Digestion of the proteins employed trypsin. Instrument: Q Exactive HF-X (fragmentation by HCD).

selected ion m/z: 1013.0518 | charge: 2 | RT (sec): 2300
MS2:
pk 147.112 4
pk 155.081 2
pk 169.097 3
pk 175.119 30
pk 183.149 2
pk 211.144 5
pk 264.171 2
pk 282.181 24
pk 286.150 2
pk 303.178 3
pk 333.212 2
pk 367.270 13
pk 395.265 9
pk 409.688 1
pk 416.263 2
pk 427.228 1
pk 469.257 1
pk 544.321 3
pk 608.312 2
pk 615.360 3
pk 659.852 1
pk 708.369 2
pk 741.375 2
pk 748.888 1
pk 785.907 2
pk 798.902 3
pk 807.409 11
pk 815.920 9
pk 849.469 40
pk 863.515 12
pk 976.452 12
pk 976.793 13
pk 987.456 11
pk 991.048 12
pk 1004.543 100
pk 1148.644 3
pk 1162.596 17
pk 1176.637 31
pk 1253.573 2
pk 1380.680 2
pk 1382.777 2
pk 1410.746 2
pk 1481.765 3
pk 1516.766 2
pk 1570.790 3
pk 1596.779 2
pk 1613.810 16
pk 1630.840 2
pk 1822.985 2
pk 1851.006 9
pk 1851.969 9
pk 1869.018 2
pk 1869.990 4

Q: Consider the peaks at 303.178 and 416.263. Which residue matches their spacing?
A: Delta = 113.085; match: leucine or isoleucine (L/I) (residue mass 113.084).

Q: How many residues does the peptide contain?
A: Residue count: 18.

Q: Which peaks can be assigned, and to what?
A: 175.119 (y1 +R); 303.178 (y2 +Q); 416.263 (y3 +L); 544.321 (y4 +Q); 615.360 (y5 +A); 849.469 (y7 +PH); 1162.596 (y10 +PSE); 659.852 (y11²⁺ +R); 1630.840 (y14 +PTN); 815.920 (y14²⁺); 211.144 (b2 +LP); 282.181 (b3 +A); 395.265 (b4 +I); 863.515 (b8); 1176.637 (b11 +PSE); 1410.746 (b13 +PH); 286.150 (y2-NH3); 1516.766 (y13-NH3); 1613.810 (y14-NH3); 807.409 (y14-NH3²⁺); 264.171 (b3-H2O); 183.149 (a2); 367.270 (a4); 1148.644 (a11); 1004.543 (precursor-NH3²⁺); 169.097 (int(PA))

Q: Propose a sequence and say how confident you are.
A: LPAIPTNRPSEPHAQLQR
ID confidence: firm, 99%

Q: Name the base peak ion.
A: Peak at m/z 1004.543, assigned precursor-NH3²⁺: the whole peptide after loss of ammonia.

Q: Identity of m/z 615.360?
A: m/z 615.360 is y5: the last 5 residues (AQLQR), charge 1+.

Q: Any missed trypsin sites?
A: It has none.